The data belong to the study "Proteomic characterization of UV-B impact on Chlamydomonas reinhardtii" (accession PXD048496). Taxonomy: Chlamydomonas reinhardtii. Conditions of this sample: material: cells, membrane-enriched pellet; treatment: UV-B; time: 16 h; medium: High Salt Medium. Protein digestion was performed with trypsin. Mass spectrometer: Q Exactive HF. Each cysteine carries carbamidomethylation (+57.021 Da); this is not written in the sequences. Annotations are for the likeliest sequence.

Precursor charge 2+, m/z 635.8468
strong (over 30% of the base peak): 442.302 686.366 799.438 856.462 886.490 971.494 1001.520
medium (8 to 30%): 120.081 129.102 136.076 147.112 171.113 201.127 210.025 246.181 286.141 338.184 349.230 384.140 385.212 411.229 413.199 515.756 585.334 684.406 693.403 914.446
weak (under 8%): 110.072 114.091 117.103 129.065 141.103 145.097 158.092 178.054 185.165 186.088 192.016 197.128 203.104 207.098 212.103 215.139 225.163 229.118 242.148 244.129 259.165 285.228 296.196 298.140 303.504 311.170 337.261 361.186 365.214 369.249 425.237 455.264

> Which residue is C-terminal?
Lysine (K).

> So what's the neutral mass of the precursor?
Multiplying (m/z − 1.00728) by 2 gives a neutral mass of 1269.679 Da.

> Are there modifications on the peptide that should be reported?
Yes. To report: deamidation on N4.

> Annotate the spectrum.
y1 +K (147.11), y2 +V (246.18), y4 +PV (442.30), y6 +ED (686.37), y8 +SI (886.49), y9 +N(deam) (1001.52), b4 (385.21), b6 +SI (585.33), a2 (129.10), int. GL (171.11), int. PV (197.13), int. LN(deam) (229.12), int. GLN(deam) (286.14), int. PVV (296.20)

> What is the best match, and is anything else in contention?
VGLN(deam)SIEDPVVK [almost certain, 98%]

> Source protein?
Photosystem II protein PSBR, chloroplastic (PSBR, A0A2K3DMP5), residues 39 to 50.